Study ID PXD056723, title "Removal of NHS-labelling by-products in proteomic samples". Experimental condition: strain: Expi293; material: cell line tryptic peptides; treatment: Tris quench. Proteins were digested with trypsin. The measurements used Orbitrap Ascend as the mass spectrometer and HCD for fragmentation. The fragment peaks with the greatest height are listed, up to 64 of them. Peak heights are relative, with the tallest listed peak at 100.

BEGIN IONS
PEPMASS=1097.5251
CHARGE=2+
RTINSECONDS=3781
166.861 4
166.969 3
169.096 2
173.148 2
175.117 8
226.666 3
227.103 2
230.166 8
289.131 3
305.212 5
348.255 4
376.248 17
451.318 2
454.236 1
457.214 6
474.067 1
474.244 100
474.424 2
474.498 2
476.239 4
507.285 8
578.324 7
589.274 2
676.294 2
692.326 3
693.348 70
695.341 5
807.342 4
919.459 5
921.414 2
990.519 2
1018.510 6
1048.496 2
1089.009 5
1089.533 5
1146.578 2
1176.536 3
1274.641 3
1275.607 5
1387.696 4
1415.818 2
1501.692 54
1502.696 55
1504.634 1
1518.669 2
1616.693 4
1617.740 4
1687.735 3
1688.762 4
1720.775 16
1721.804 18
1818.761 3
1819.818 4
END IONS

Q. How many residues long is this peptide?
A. Peptide length = 17 residues.

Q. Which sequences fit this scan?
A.
1) (+304.21)-AMADPEVQQIMSDPAMR [very high, 99%]

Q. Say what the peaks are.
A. 175.117: y1 | 474.244: y4 | 589.274: y5 | 676.294: y6 | 807.342: y7 | 1048.496: y9 | 1176.536: y10 | 1275.607: y11 | 1501.692: y13 | 1687.735: y15 | 376.248: b1 | 507.285: b2 | 578.324: b3 | 693.348: b4 | 919.459: b6 | 1018.510: b7 | 1146.578: b8 | 1274.641: b9 | 1387.696: b10 | 1720.775: b13 | 289.131: y2-NH3 | 457.214: y4-NH3 | 348.255: a1 | 990.519: a7 | 1089.009: precursor-NH3++ | 169.096: int(PA) | 227.103: int(PE) | 305.212: cleaved tag | 1502.696: y13 isotope

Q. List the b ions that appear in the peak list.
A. b1, b2, b3, b4, b6, b7, b8, b9, b10 and b13.